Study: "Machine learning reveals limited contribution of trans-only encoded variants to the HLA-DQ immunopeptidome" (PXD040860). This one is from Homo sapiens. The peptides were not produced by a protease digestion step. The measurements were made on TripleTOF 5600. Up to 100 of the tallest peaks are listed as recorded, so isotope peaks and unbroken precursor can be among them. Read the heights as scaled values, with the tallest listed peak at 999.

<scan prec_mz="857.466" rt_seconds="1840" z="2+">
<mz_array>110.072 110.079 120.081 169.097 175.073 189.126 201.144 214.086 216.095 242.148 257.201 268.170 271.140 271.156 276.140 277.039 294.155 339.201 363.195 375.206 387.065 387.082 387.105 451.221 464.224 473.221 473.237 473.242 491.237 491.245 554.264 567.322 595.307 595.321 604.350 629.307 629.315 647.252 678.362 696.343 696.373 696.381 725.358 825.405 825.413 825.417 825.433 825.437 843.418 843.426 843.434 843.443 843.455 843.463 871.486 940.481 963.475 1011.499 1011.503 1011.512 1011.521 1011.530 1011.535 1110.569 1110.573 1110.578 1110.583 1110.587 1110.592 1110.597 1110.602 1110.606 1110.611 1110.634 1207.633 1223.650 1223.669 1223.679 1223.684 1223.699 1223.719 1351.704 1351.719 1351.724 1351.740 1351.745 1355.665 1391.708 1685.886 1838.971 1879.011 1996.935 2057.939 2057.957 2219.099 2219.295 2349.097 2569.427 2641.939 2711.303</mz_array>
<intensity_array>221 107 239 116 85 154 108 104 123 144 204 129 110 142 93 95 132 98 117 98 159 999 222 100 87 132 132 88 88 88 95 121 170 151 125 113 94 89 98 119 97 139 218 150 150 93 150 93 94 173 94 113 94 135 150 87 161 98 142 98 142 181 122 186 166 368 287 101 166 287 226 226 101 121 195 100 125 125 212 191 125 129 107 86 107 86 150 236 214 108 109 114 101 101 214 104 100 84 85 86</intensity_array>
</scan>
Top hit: LTSGVHTFPAVLQSSGL - 99%
Matched intensity: 16%
Backbone bonds with an ion: 10 of 16
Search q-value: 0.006
Measured neutral mass: 1712.917 Da
Explained peaks:
120.081: imm F
110.072: imm H
1011.530: b10
1110.592: b11
189.126: y2
595.321: b6
825.433: b8-H2O
871.486: y9
473.237: y5-H2O
1223.679: b12
567.322: a6
1351.740: b13
678.362: y13²⁺
696.373: b7
843.434: b8
491.245: y5
940.481: b9